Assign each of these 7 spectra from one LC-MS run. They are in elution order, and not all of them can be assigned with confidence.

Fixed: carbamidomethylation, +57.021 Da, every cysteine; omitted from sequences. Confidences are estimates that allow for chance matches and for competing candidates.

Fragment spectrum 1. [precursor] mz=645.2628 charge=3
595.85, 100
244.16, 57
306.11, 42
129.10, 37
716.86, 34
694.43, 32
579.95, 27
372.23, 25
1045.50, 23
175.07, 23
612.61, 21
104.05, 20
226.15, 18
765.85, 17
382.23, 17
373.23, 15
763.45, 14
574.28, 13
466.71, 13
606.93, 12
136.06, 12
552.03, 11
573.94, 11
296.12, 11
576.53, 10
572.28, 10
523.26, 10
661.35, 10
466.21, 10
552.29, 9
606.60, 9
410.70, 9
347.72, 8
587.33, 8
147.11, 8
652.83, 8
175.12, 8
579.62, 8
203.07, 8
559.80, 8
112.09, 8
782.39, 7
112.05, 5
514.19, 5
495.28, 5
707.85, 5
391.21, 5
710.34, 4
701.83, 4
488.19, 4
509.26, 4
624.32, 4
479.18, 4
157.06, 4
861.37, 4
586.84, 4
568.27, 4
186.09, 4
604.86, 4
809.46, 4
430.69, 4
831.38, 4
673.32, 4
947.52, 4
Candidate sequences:
1. SKRPPKS(+79.97)PEEEGQMS(+79.97)S | 0.70
2. SKRPPKS(+79.97)PEEEGQMSS(+79.97) | 0.25
Localization is not certain.
Fragment assignments (first sequence):
595.85, 100 [?]
244.16, 57 [?]
306.11, 42 [y_3-H3PO4]
129.10, 37 [?]
716.86, 34 [b_13-H3PO4++]
694.43, 32 [b_6]
579.95, 27 [?]
372.23, 25 [b_3]
1045.50, 23 [?]
175.07, 23 [y_2-H3PO4]
612.61, 21 [precursor-H3PO4+++]
104.05, 20 [Imm-M]
226.15, 18 [?]
765.85, 17 [b_13++]
382.23, 17 [b_7-H3PO4++]
373.23, 15 [?]
763.45, 14 [b_7-H3PO4]
574.28, 13 [?]
466.71, 13 [?]
606.93, 12 [?]
136.06, 12 [?]
552.03, 11 [?]
573.94, 11 [?]
296.12, 11 [?]
576.53, 10 [?]
572.28, 10 [?]
523.26, 10 [?]
661.35, 10 [?]
466.21, 10 [?]
552.29, 9 [?]
606.60, 9 [?]
410.70, 9 [?]
347.72, 8 [b_6++]
587.33, 8 [?]
147.11, 8 [?]
652.83, 8 [b_12-H3PO4++]
175.12, 8 [?]
579.62, 8 [?]
203.07, 8 [?]
559.80, 8 [b_10-H3PO4++]
112.09, 8 [Imm-R-NH3]
782.39, 7 [b_14-H3PO4++]
112.05, 5 [?]
514.19, 5 [?]
495.28, 5 [b_9-H3PO4++]
707.85, 5 [?]
391.21, 5 [?]
710.34, 4 [?]
701.83, 4 [b_12++]
488.19, 4 [?]
509.26, 4 [?]
624.32, 4 [b_11-H3PO4++]
479.18, 4 [?]
157.06, 4 [?]
861.37, 4 [?]
586.84, 4 [?]
568.27, 4 [?]
186.09, 4 [?]
604.86, 4 [?]
809.46, 4 [?]
430.69, 4 [?]
831.38, 4 [b_14++]
673.32, 4 [b_11++]
947.52, 4 [?]

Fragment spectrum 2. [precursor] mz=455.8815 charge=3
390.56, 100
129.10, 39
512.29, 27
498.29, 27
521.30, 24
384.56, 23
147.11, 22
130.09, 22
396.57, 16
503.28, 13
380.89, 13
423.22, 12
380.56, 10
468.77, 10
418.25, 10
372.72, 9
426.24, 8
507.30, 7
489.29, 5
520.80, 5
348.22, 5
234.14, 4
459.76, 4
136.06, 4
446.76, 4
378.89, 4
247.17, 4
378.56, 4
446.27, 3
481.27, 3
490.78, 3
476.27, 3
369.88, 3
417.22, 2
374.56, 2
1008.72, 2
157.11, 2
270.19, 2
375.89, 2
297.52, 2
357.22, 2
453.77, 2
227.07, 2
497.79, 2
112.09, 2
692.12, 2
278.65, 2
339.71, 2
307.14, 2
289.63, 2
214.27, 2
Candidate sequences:
1. RLSS(+79.97)LRAS(+79.97)TSK | 0.70
2. RLSS(+79.97)LRAST(+79.97)SK | 0.20
Localization is not certain.
Fragment assignments (first sequence):
390.56, 100 [?]
129.10, 39 [y_1-H2O]
512.29, 27 [?]
498.29, 27 [?]
521.30, 24 [?]
384.56, 23 [?]
147.11, 22 [y_1]
130.09, 22 [y_1-NH3]
396.57, 16 [?]
503.28, 13 [?]
380.89, 13 [?]
423.22, 12 [precursor-H3PO4+++]
380.56, 10 [?]
468.77, 10 [?]
418.25, 10 [?]
372.72, 9 [y_7-H3PO4++]
426.24, 8 [b_4-H3PO4]
507.30, 7 [?]
489.29, 5 [?]
520.80, 5 [?]
348.22, 5 [b_6-H3PO4++]
234.14, 4 [y_2]
459.76, 4 [?]
136.06, 4 [?]
446.76, 4 [?]
378.89, 4 [?]
247.17, 4 [?]
378.56, 4 [?]
446.27, 3 [?]
481.27, 3 [?]
490.78, 3 [?]
476.27, 3 [?]
369.88, 3 [?]
417.22, 2 [?]
374.56, 2 [?]
1008.72, 2 [?]
157.11, 2 [?]
270.19, 2 [b_2]
375.89, 2 [?]
297.52, 2 [?]
357.22, 2 [b_3]
453.77, 2 [?]
227.07, 2 [?]
497.79, 2 [?]
112.09, 2 [Imm-R-NH3]
692.12, 2 [?]
278.65, 2 [?]
339.71, 2 [?]
307.14, 2 [?]
289.63, 2 [?]
214.27, 2 [?]

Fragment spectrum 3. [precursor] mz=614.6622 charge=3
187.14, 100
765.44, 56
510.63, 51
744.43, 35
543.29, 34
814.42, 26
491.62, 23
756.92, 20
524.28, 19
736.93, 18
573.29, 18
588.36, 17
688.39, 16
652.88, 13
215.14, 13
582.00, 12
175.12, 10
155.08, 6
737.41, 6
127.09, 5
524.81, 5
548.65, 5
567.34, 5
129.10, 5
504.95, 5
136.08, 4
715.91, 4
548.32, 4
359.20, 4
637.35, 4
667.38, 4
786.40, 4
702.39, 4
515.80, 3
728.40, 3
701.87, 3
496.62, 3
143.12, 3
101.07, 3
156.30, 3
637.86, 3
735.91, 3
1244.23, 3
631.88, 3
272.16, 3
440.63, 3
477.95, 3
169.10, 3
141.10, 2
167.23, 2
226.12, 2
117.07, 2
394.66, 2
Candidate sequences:
1. TLGPAEKPPLRRS(+79.97)PSR | 0.95
Fragment assignments:
187.14, 100 [a_2]
765.44, 56 [y_14-H3PO4++]
510.63, 51 [?]
744.43, 35 [?]
543.29, 34 [y_14+++]
814.42, 26 [y_14++]
491.62, 23 [?]
756.92, 20 [?]
524.28, 19 [y_13+++]
736.93, 18 [y_13-H3PO4++]
573.29, 18 [y_9++]
588.36, 17 [y_10-H3PO4++]
688.39, 16 [y_12-H3PO4++]
652.88, 13 [y_11-H3PO4++]
215.14, 13 [b_2]
582.00, 12 [precursor-H3PO4+++]
175.12, 10 [y_1]
155.08, 6 [int. GP]
737.41, 6 [?]
127.09, 5 [int. GP-CO]
524.81, 5 [?]
548.65, 5 [?]
567.34, 5 [?]
129.10, 5 [?]
504.95, 5 [?]
136.08, 4 [?]
715.91, 4 [?]
548.32, 4 [?]
359.20, 4 [y_3]
637.35, 4 [y_10++]
667.38, 4 [?]
786.40, 4 [?]
702.39, 4 [?]
515.80, 3 [?]
728.40, 3 [?]
701.87, 3 [y_11++]
496.62, 3 [?]
143.12, 3 [?]
101.07, 3 [?]
156.30, 3 [?]
637.86, 3 [?]
735.91, 3 [?]
1244.23, 3 [?]
631.88, 3 [?]
272.16, 3 [b_3]
440.63, 3 [?]
477.95, 3 [?]
169.10, 3 [int. PA]
141.10, 2 [int. PA-CO]
167.23, 2 [?]
226.12, 2 [int. GPA]
117.07, 2 [?]
394.66, 2 [?]

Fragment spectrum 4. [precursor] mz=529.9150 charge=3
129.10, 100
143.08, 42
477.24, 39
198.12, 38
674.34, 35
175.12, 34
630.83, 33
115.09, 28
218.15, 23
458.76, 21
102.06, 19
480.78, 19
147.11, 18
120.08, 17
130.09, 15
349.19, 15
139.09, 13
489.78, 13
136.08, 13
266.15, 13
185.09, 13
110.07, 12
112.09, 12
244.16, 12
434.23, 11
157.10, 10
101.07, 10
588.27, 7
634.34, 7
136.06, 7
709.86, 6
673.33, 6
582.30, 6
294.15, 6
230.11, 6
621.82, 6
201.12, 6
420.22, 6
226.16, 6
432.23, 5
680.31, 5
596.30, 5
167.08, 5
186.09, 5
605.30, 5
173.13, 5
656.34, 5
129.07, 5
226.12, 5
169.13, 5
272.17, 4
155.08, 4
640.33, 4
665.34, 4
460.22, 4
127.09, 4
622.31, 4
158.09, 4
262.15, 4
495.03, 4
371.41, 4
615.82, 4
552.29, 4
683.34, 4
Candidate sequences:
1. AASPFRSS(+79.97)VQGASSR | 0.65
2. AASPFRS(+79.97)SVQGASSR | 0.30
Localization is not certain.
Fragment assignments (first sequence):
129.10, 100 [?]
143.08, 42 [b_2]
477.24, 39 [y_5]
198.12, 38 [?]
674.34, 35 [y_13-H3PO4++]
175.12, 34 [y_1]
630.83, 33 [y_12-H3PO4++]
115.09, 28 [a_2]
218.15, 23 [?]
458.76, 21 [?]
102.06, 19 [?]
480.78, 19 [?]
147.11, 18 [?]
120.08, 17 [Imm-F]
130.09, 15 [?]
349.19, 15 [y_3]
139.09, 13 [?]
489.78, 13 [?]
136.08, 13 [?]
266.15, 13 [?]
185.09, 13 [?]
110.07, 12 [?]
112.09, 12 [Imm-R-NH3]
244.16, 12 [?]
434.23, 11 [?]
157.10, 10 [?]
101.07, 10 [Imm-Q]
588.27, 7 [y_6-NH3]
634.34, 7 [?]
136.06, 7 [?]
709.86, 6 [y_14-H3PO4++]
673.33, 6 [?]
582.30, 6 [y_11-H3PO4++]
294.15, 6 [y_6-H2O++]
230.11, 6 [b_3]
621.82, 6 [?]
201.12, 6 [?]
420.22, 6 [y_4]
226.16, 6 [?]
432.23, 5 [?]
680.31, 5 [?]
596.30, 5 [?]
167.08, 5 [?]
186.09, 5 [?]
605.30, 5 [y_6]
173.13, 5 [?]
656.34, 5 [?]
129.07, 5 [?]
226.12, 5 [?]
169.13, 5 [?]
272.17, 4 [?]
155.08, 4 [?]
640.33, 4 [?]
665.34, 4 [?]
460.22, 4 [y_5-NH3]
127.09, 4 [?]
622.31, 4 [?]
158.09, 4 [y_1-NH3]
262.15, 4 [y_2]
495.03, 4 [?]
371.41, 4 [?]
615.82, 4 [?]
552.29, 4 [?]
683.34, 4 [?]

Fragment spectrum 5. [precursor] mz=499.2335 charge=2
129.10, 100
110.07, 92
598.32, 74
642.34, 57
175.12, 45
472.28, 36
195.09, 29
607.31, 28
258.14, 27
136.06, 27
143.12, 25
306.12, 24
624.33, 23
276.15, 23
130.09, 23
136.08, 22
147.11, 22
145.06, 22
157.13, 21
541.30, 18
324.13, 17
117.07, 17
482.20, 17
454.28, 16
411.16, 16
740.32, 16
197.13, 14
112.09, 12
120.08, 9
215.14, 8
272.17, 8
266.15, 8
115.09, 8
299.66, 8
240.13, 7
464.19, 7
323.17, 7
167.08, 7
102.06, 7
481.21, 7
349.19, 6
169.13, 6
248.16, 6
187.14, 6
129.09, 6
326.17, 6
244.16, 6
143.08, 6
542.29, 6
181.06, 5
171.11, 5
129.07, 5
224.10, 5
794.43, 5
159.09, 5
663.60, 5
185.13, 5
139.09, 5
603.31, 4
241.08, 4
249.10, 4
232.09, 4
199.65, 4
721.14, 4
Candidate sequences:
1. SGITS(+79.97)PVEK | 0.98
Fragment assignments:
129.10, 100 [y_1-H2O]
110.07, 92 [?]
598.32, 74 [?]
642.34, 57 [y_6-H3PO4]
175.12, 45 [?]
472.28, 36 [y_4]
195.09, 29 [?]
607.31, 28 [?]
258.14, 27 [b_3]
136.06, 27 [?]
143.12, 25 [?]
306.12, 24 [?]
624.33, 23 [b_7-H3PO4]
276.15, 23 [y_2]
130.09, 23 [y_1-NH3]
136.08, 22 [?]
147.11, 22 [y_1]
145.06, 22 [b_2]
157.13, 21 [?]
541.30, 18 [y_5-H3PO4]
324.13, 17 [?]
117.07, 17 [a_2]
482.20, 17 [?]
454.28, 16 [?]
411.16, 16 [?]
740.32, 16 [y_6]
197.13, 14 [?]
112.09, 12 [?]
120.08, 9 [?]
215.14, 8 [?]
272.17, 8 [?]
266.15, 8 [?]
115.09, 8 [?]
299.66, 8 [?]
240.13, 7 [b_3-H2O]
464.19, 7 [?]
323.17, 7 [?]
167.08, 7 [?]
102.06, 7 [Imm-E]
481.21, 7 [?]
349.19, 6 [?]
169.13, 6 [?]
248.16, 6 [?]
187.14, 6 [?]
129.09, 6 [?]
326.17, 6 [int. PVE]
244.16, 6 [?]
143.08, 6 [?]
542.29, 6 [?]
181.06, 5 [?]
171.11, 5 [?]
129.07, 5 [?]
224.10, 5 [?]
794.43, 5 [?]
159.09, 5 [?]
663.60, 5 [?]
185.13, 5 [?]
139.09, 5 [?]
603.31, 4 [?]
241.08, 4 [?]
249.10, 4 [?]
232.09, 4 [?]
199.65, 4 [?]
721.14, 4 [?]

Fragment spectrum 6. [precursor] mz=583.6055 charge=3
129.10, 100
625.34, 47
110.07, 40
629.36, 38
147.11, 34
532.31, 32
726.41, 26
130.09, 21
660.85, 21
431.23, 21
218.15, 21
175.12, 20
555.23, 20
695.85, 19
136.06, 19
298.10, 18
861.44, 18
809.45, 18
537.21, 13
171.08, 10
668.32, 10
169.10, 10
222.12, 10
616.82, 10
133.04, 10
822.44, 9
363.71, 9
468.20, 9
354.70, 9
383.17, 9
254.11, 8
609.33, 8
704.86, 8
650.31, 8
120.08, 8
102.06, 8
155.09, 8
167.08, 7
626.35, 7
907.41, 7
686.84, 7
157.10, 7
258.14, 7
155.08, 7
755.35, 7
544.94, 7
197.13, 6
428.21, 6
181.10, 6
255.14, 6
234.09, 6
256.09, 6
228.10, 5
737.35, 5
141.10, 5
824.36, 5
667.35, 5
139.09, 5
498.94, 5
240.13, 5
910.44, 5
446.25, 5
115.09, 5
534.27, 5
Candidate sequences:
1. HCGLSLSST(+79.97)PPGKEAK | 0.90
2. HCGLSLSS(+79.97)TPPGKEAK | 0.10
Localization is not certain.
Fragment assignments (first sequence):
129.10, 100 [y_1-H2O]
625.34, 47 [?]
110.07, 40 [Imm-H]
629.36, 38 [y_6]
147.11, 34 [y_1]
532.31, 32 [y_5]
726.41, 26 [?]
130.09, 21 [y_1-NH3]
660.85, 21 [?]
431.23, 21 [?]
218.15, 21 [y_2]
175.12, 20 [?]
555.23, 20 [b_5]
695.85, 19 [?]
136.06, 19 [?]
298.10, 18 [b_2]
861.44, 18 [?]
809.45, 18 [y_8-H3PO4]
537.21, 13 [?]
171.08, 10 [?]
668.32, 10 [b_6]
169.10, 10 [?]
222.12, 10 [?]
616.82, 10 [?]
133.04, 10 [Imm-C(cam)]
822.44, 9 [?]
363.71, 9 [y_7++]
468.20, 9 [b_4]
354.70, 9 [y_7-H2O++]
383.17, 9 [?]
254.11, 8 [?]
609.33, 8 [?]
704.86, 8 [?]
650.31, 8 [b_6-H2O]
120.08, 8 [?]
102.06, 8 [Imm-E]
155.09, 8 [?]
167.08, 7 [?]
626.35, 7 [?]
907.41, 7 [?]
686.84, 7 [?]
157.10, 7 [?]
258.14, 7 [y_5-NH3++]
155.08, 7 [int. PG]
755.35, 7 [b_7]
544.94, 7 [?]
197.13, 6 [?]
428.21, 6 [?]
181.10, 6 [?]
255.14, 6 [?]
234.09, 6 [?]
256.09, 6 [?]
228.10, 5 [?]
737.35, 5 [?]
141.10, 5 [?]
824.36, 5 [b_8-H2O]
667.35, 5 [?]
139.09, 5 [?]
498.94, 5 [?]
240.13, 5 [?]
910.44, 5 [?]
446.25, 5 [?]
115.09, 5 [?]
534.27, 5 [?]

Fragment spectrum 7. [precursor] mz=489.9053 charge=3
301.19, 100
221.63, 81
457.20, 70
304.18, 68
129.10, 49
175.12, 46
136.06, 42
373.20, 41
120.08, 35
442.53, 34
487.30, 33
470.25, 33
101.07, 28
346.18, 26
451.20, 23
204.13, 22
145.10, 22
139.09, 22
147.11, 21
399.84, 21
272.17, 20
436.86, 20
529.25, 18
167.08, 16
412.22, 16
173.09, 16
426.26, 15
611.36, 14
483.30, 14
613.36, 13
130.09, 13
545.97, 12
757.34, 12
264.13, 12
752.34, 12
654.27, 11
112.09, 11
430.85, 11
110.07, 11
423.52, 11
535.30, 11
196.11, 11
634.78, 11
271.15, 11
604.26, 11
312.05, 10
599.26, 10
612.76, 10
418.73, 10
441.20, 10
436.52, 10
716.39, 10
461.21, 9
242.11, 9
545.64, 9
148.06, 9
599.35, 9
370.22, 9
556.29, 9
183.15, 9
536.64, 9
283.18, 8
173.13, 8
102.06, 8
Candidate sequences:
1. RFS(+79.97)PPSSSLQPGK | 0.80
2. RFSPPS(+79.97)SSLQPGK | 0.10
3. RFSPPSSS(+79.97)LQPGK | 0.05
Localization is not certain.
Fragment assignments (first sequence):
301.19, 100 [y_3]
221.63, 81 [?]
457.20, 70 [?]
304.18, 68 [b_2]
129.10, 49 [y_1-H2O]
175.12, 46 [?]
136.06, 42 [?]
373.20, 41 [b_3-H3PO4]
120.08, 35 [Imm-F]
442.53, 34 [?]
487.30, 33 [?]
470.25, 33 [b_4-H3PO4]
101.07, 28 [Imm-Q]
346.18, 26 [?]
451.20, 23 [?]
204.13, 22 [y_2]
145.10, 22 [?]
139.09, 22 [?]
147.11, 21 [y_1]
399.84, 21 [?]
272.17, 20 [?]
436.86, 20 [?]
529.25, 18 [?]
167.08, 16 [?]
412.22, 16 [y_4-NH3]
173.09, 16 [?]
426.26, 15 [?]
611.36, 14 [?]
483.30, 14 [?]
613.36, 13 [?]
130.09, 13 [y_1-NH3]
545.97, 12 [?]
757.34, 12 [?]
264.13, 12 [?]
752.34, 12 [?]
654.27, 11 [?]
112.09, 11 [Imm-R-NH3]
430.85, 11 [?]
110.07, 11 [?]
423.52, 11 [?]
535.30, 11 [?]
196.11, 11 [?]
634.78, 11 [?]
271.15, 11 [?]
604.26, 11 [?]
312.05, 10 [?]
599.26, 10 [?]
612.76, 10 [?]
418.73, 10 [?]
441.20, 10 [?]
436.52, 10 [?]
716.39, 10 [y_7]
461.21, 9 [?]
242.11, 9 [?]
545.64, 9 [?]
148.06, 9 [?]
599.35, 9 [?]
370.22, 9 [?]
556.29, 9 [?]
183.15, 9 [?]
536.64, 9 [?]
283.18, 8 [y_3-H2O]
173.13, 8 [?]
102.06, 8 [?]

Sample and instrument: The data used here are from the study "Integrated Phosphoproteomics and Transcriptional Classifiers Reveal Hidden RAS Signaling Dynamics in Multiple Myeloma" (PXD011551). Sample organism: Homo sapiens. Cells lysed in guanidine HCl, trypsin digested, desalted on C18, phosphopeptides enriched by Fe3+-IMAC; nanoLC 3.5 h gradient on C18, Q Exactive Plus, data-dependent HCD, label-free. Sample conditions: health: multiple myeloma; strain: AMO-1; extract: phosphopeptide enrichment (Fe3+-IMAC). Digestion: trypsin. Peptides were fragmented with HCD and the spectra were recorded on Q Exactive Plus.